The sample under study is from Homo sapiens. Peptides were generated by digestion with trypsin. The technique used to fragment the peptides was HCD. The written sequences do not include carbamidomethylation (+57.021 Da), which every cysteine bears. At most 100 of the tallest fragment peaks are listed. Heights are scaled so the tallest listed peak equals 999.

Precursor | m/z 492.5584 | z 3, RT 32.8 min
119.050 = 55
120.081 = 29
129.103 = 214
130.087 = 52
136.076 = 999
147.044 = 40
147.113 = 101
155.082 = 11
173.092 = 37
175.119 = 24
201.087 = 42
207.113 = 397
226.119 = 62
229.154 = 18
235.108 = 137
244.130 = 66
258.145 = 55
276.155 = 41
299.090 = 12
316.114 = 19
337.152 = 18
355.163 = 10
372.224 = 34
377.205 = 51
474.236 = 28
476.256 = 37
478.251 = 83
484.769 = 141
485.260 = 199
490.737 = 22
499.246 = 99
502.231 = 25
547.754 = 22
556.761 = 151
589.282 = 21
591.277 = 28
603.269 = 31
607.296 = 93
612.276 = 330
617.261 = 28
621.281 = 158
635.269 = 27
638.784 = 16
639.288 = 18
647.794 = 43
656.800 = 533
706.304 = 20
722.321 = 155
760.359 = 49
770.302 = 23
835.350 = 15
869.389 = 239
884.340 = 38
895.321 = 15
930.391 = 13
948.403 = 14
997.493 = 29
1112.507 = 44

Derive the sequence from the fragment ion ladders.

The precursor, m/z 492.5584 with charge state 3+, has neutral mass 1474.653 Da.

y ladder, starting at 19.018 for water plus a proton, read from the C-terminus:
y1 147.113: +128.095 = K
y2 276.155: +129.042 = E
y3 377.205: +101.050 = T
y4 478.251: +101.046 = T
y5 607.296: +129.045 = E
y6 722.321: +115.025 = possibly D
y7 869.389: +147.068 = F
y8 997.493: +128.104 = K
y9 1112.507: +115.014 = D
What is left from the last y ion to MH+: 363.15 = a gap, left open

What the steps support is (363.15 Da)DKF(115.025 Da)ETTEK; they leave the rest open.

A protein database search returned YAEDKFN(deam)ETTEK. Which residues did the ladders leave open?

Gap 363.15 -> YAE (363.143)
Gap 115.025 -> N(deam) (115.027)
Peptide mass: 1474.646 Da (calculated).

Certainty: very strong, 99%
Labelled peaks: immonium Y at 136.076, y11++ at 656.800, a2+ at 207.113, y10-H2O++ at 612.276, y7+ at 869.389, y1-H2O+ at 129.103, y10++ at 621.281, y6+ at 722.321, y9++ at 556.761, b2+ at 235.108, y1+ at 147.113, y8++ at 499.246, y5+ at 607.296, y4+ at 478.251, int. DK at 244.130, y2-H2O+ at 258.145, y1-NH3+ at 130.087, y3+ at 377.205, y9+ at 1112.507, y11-H2O++ at 647.794, int. AE at 201.087, y2+ at 276.155, int. AE-CO at 173.092, y8+ at 997.493, immonium F at 120.081, y8-NH3++ at 490.737, y9-H2O++ at 547.754, y5-H2O+ at 589.282, int. AED at 316.114